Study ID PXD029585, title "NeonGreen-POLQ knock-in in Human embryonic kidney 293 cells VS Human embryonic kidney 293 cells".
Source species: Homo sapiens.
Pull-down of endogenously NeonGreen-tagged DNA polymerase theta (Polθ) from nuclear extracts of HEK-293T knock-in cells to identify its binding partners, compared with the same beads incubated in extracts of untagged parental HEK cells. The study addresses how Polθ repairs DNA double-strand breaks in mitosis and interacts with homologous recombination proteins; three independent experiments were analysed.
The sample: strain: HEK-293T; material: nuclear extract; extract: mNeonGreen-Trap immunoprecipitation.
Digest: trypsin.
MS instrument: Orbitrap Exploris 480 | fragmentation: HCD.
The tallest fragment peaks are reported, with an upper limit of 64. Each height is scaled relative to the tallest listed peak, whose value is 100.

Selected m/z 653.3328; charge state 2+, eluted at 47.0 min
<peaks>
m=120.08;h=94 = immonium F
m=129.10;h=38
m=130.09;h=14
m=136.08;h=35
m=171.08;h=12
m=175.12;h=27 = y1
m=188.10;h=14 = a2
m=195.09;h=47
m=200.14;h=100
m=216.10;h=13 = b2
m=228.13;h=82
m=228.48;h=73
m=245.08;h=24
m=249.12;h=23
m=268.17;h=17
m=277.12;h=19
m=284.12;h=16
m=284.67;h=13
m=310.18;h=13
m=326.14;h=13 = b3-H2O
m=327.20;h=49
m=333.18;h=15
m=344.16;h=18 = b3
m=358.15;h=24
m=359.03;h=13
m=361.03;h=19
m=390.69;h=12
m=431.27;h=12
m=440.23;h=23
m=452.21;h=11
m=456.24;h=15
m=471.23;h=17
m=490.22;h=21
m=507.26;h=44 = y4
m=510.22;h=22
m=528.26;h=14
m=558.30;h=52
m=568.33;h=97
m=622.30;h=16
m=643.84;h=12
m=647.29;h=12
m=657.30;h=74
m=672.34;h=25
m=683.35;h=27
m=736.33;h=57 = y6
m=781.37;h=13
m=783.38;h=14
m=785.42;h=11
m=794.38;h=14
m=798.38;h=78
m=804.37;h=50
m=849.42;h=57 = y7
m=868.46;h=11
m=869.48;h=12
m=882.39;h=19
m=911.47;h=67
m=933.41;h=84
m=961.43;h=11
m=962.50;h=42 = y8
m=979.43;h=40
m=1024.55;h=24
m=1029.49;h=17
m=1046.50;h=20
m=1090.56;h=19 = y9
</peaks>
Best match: NTQLINDGFQR (confidence 0.99)
Theoretical neutral mass: 1304.6473 Da
Mass error: +2.9 ppm
Matched intensity: 20%
From protein: Zinc finger protein castor homolog 1 (CASZ1, Q86V15)
Protein positions: 578-588
Taxon: Homo sapiens
Probable co-eluting peptide: EFDELNPSAQR (2+, m/z 653.31): 277.12 (b2); 558.30 (y5); 672.34 (y6); 785.42 (y7); 1029.49 (y9)